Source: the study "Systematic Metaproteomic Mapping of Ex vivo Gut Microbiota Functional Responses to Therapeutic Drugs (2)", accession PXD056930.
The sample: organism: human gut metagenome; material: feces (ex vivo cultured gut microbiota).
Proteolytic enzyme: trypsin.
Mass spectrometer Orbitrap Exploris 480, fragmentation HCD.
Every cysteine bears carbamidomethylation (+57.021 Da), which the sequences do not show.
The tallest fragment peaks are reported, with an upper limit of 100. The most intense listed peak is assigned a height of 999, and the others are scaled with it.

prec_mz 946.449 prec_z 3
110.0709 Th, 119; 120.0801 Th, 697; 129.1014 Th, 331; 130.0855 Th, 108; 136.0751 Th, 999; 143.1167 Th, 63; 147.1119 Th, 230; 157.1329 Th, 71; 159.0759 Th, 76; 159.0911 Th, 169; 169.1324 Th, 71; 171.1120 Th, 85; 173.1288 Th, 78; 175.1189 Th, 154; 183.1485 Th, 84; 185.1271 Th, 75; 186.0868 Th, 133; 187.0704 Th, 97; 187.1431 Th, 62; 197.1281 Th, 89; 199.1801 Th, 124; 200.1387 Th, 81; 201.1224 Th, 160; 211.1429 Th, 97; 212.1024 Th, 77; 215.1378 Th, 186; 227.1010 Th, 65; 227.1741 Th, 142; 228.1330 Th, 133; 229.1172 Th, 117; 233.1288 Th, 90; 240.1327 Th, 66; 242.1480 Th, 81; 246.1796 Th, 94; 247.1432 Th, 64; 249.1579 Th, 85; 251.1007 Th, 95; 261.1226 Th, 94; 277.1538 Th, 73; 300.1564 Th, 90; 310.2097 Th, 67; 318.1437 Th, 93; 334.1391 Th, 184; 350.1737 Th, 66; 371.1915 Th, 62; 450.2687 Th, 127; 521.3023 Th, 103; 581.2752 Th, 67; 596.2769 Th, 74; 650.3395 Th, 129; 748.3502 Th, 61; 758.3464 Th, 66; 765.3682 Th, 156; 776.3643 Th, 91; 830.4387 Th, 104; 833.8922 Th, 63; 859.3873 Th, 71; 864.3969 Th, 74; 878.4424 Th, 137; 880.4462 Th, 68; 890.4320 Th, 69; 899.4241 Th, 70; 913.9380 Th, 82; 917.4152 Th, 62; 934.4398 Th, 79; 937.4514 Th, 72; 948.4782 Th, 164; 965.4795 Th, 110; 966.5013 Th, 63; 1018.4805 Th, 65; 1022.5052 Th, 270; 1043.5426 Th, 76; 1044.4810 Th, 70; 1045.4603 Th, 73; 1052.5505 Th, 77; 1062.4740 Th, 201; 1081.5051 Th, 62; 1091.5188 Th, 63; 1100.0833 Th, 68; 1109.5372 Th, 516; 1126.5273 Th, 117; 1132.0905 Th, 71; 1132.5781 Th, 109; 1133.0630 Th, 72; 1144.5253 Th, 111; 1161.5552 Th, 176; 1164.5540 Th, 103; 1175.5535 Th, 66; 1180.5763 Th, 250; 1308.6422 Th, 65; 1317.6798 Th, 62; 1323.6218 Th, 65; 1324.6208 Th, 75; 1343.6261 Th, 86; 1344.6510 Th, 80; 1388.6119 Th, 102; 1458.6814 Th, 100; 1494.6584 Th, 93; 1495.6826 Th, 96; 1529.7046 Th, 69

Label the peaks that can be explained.
y1 (147.11), y2 (246.18), y3(2+) (197.13), y4 (450.27), y5 (521.30), y6 (650.34), y7 (765.37), y8 (878.44), y9 (965.48), y10 (1022.51), y11 (1109.54), y12 (1180.58), y13 (1343.63), y14 (1458.68), y15 (1529.70), b2 (187.07), b3 (300.16), b4 (371.19), b7 (776.36), b9 (934.44), b10 (1062.47), b11 (1161.56), b12 (1308.64), b14 (1494.66), y1-H2O (129.10), y1-NH3 (130.09), y7-NH3 (748.35), y9-NH3 (948.48), y11-H2O (1091.52), b6-NH3 (596.28), b7-H2O (758.35), b8-H2O (859.39), b9-NH3 (917.42), b10-H2O (1044.48), b10-NH3 (1045.46), b11-NH3 (1144.53), a2 (159.08), GL-CO internal (143.12), LA-CO internal (157.13), GL internal (171.11), SL-CO internal (173.13), LA internal (185.13), GQ internal (186.09), QV-CO internal (200.14), SL internal (201.12), QV internal (228.13), LD internal (229.12), GLA internal (242.15), VF internal (247.14), FAD internal (334.14), imm(F) (120.08), imm(Y) (136.08)

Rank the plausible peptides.
* EGLAQNYTGQVFADYASGSLDEAGFVK	99%

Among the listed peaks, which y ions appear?
y1, y2, y3, y4, y5, y6, y7, y8, y9, y10, y11, y12, y13, y14 and y15.

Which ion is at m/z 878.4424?
Ion: y8. m/z: 878.4424. Corresponds to the last 8 residues (LDEAGFVK), charge 1+.